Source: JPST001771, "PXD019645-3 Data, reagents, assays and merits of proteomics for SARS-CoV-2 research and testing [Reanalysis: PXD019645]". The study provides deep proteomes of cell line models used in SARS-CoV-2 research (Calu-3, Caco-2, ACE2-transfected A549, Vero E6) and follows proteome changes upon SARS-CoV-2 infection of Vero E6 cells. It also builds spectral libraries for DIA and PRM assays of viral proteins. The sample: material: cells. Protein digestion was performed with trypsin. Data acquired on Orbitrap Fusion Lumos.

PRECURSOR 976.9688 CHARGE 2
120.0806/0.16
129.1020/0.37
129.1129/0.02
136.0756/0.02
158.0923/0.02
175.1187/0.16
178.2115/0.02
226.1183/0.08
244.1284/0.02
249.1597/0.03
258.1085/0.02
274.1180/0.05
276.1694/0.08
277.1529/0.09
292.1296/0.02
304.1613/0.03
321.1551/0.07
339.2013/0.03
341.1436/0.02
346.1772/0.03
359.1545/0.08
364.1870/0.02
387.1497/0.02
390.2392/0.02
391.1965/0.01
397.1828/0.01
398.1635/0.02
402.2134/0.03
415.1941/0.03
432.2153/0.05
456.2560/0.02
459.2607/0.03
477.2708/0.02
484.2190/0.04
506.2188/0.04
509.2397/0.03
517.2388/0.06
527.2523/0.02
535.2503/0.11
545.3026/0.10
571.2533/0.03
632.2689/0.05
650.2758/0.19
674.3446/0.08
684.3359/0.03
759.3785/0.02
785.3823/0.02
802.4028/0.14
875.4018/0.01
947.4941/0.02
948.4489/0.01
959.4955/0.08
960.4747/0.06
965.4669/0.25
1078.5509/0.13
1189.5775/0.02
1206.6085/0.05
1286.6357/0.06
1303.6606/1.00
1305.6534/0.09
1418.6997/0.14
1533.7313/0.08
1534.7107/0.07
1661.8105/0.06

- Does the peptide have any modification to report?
  No, none to report.

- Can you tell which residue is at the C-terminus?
  Arginine, i.e. R.

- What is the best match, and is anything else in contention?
  GSFKDDPQLYQEIQER [99%]

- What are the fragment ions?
  imm. F = 120.0806, imm. R = 129.1129, imm. Y = 136.0756, y1-17 = 158.0923, y1 = 175.1187, int(PQ) = 226.1183, int(KD) = 244.1284, int(LY-28) = 249.1597, int(QE) = 258.1085, b3-18 = 274.1180, int(FK) = 276.1694, int(LY) = 277.1529, b3 = 292.1296, y2 = 304.1613, int(PQL) = 339.2013, int(DPQ) = 341.1436, int(KDD) = 359.1545, int(FKD) = 391.1965, b4-18 = 402.2134, y3-17 = 415.1941, y3 = 432.2153, b5-18 = 517.2388, b5 = 535.2503, y4 = 545.3026, b6-18 = 632.2689, b6 = 650.2758, y5 = 674.3446, y6-17 = 785.3823, y6 = 802.4028, y7 = 965.4669, y8 = 1078.5509, y9-17 = 1189.5775, y9 = 1206.6085, y10-17 = 1286.6357, y10 = 1303.6606, y11 = 1418.6997, y13 = 1661.8105

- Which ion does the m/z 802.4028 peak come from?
  The identity of the m/z 802.4028 peak is y6: the last 6 residues (QEIQER), charge 1+.

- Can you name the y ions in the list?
  y1, y2, y3, y4, y5, y6, y7, y8, y9, y10, y11 and y13.

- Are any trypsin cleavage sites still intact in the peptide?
  1, located after K4.